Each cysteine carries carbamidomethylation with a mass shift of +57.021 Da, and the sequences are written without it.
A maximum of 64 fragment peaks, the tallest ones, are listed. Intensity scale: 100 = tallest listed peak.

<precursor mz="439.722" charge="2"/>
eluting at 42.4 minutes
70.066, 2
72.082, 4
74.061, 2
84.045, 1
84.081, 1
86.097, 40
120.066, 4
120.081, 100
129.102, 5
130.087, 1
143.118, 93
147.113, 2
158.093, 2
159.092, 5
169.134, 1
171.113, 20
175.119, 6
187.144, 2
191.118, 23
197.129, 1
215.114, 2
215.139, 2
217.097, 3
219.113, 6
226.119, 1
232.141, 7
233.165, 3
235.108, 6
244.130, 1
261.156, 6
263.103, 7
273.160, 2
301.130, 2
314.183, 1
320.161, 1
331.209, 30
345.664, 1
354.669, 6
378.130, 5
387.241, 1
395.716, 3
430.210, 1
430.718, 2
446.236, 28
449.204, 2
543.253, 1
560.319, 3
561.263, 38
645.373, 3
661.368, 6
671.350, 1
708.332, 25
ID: GLFDDVGR
How sure: 99%
Could also be: n/a
Modifications: none
Elemental formula: C38H59N11O13
Calculated mass: 877.4294 Da
Backbone bonds with an ion: 6 of 7
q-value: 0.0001
Source protein: Sll0162 protein (sll0162, Q55564)
Protein positions: 2-9
Species: Synechocystis sp.
Measured neutral mass: 877.429 Da
Order taken from the database: G1-L2
Marked peaks: {"immonium V": 72.08, "immonium L/I": 86.10, "immonium F": 120.08, "a2": 143.12, "y1-NH3": 158.09, "b2": 171.11, "y1": 175.12, "y2-NH3": 215.11, "y2": 232.14, "FD-CO internal": 235.11, "FD internal": 263.10, "y3-NH3": 314.18, "y3": 331.21, "y6-H2O^2": 345.66, "y6^2": 354.67, "FDD internal": 378.13, "precursor-H2O^2": 430.72, "y4": 446.24, "y5-H2O": 543.25, "y5": 561.26, "y6": 708.33}

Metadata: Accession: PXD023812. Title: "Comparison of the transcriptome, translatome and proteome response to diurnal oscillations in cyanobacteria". Source organism: Synechocystis sp. PCC 6803 substr. GT-I. Sample conditions: strain: PCC 6803 substrain GT-I; material: cells; medium: BG-11; setting: turbidostat photobioreactor, artificial day-night light regime, 7% CO2. The protease here was trypsin. Precursors were fragmented using HCD; instrument: Q Exactive HF.